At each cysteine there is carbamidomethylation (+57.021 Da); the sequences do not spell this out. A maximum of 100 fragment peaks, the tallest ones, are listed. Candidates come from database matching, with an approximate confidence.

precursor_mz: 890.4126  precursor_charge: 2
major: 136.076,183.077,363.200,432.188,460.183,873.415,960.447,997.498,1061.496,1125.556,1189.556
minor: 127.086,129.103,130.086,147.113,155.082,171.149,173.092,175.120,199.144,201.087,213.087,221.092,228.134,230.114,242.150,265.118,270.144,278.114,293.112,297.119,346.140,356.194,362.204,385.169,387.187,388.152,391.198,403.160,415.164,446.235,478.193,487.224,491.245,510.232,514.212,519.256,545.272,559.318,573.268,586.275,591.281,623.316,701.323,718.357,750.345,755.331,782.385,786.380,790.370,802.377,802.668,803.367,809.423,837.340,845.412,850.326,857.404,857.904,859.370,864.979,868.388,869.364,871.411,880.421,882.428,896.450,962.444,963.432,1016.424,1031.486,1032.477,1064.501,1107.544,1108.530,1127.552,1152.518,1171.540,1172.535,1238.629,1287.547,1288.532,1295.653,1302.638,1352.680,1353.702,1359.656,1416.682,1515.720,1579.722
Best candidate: [+42.0106]-SAYGGLQTSSYLM[+15.9949]STR - 25%
Measured neutral mass: 1778.811 Da
Fragment ions: y1 = 175.120, y3 = 363.200, y4 = 510.232, y5 = 623.316, y6 = 786.380, y7 = 873.415, y8 = 960.447, y9 = 1061.496, y10 = 1189.556, y11 = 1302.638, y12 = 1359.656, y13 = 1416.682, y14++ = 790.370, b2 = 201.087, b5 = 478.193, b6 = 591.281, y4-CH4SO = 446.235, y5-CH4SO = 559.318, y8-CH4SO = 896.450, y9-CH4SO = 997.498, y10-CH4SO = 1125.556, y10-H2O = 1171.540, y10-NH3 = 1172.535, y10-H2O++ = 586.275, y12-CH4SO = 1295.653, y13-CH4SO = 1352.680, b2-H2O = 183.077, b3-H2O = 346.140, b4-H2O = 403.160, b5-H2O = 460.183, b6-H2O = 573.268, b7-H2O = 701.323, b8-H2O = 802.377, b8-NH3 = 803.367, a2 = 173.092, YG internal = 221.092, GGL internal = 228.134, QT internal = 230.114, LQ internal = 242.150, YGG internal = 278.114, GGLQ internal = 356.194, YGGL internal = 391.198, Imm-Y = 136.076

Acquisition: The study covers Homo sapiens and Mus musculus. Conditions of this sample: strain: hiPSC-derived induced neurons; material: induced neurons; time: 3 weeks; extract: postsynaptic density fraction. For digestion, trypsin was used. The fragmentation method was HCD, and the measurements were made on Q Exactive.